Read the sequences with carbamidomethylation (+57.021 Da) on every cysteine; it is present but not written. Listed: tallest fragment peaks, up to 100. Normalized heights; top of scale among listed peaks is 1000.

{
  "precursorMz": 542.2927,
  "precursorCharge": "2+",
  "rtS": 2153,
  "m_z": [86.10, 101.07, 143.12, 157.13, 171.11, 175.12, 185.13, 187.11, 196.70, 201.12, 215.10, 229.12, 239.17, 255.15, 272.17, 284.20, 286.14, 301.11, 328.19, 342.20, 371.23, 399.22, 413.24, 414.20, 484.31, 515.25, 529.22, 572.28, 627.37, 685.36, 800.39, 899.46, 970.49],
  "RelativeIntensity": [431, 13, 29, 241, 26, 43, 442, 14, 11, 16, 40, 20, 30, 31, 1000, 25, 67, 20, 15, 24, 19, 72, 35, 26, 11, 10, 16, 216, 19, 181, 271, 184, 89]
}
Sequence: IAVDLGQDPR
Est. probability: 0.99
Chemical formula: C46H78N14O16
Calculated monoisotopic mass: 1082.5720 Da
Precursor mass error: -1.1 ppm
Explained intensity: 96%
Protein match: ubiquitinyl hydrolase 1 (SMACR_02643, A0A8S9A397)
Location: 644-653
Organism: Sordaria macrospora
Peak labels:
86.10  imm L/I
101.07  imm Q
143.12  internal-AV-CO
157.13  a2
171.11  internal-AV
175.12  y1
185.13  b2
187.11  internal-VD-CO
201.12  internal-DL-CO
215.10  internal-VD
229.12  internal-DL
255.15  y2-NH3
272.17  y2
284.20  b3
286.14  internal-AVD
301.11  internal-GQD
328.19  internal-VDL
371.23  a4
399.22  b4
414.20  internal-DLGQ
515.25  y4
572.28  y5
685.36  y6
800.39  y7
899.46  y8
970.49  y9

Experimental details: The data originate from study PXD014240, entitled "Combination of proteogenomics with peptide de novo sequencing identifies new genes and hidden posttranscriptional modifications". Organism: Sordaria macrospora. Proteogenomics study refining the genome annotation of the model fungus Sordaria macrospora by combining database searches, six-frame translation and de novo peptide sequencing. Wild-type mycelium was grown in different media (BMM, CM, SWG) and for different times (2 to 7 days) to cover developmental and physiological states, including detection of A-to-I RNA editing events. The protein sample was treated with trypsin for digestion.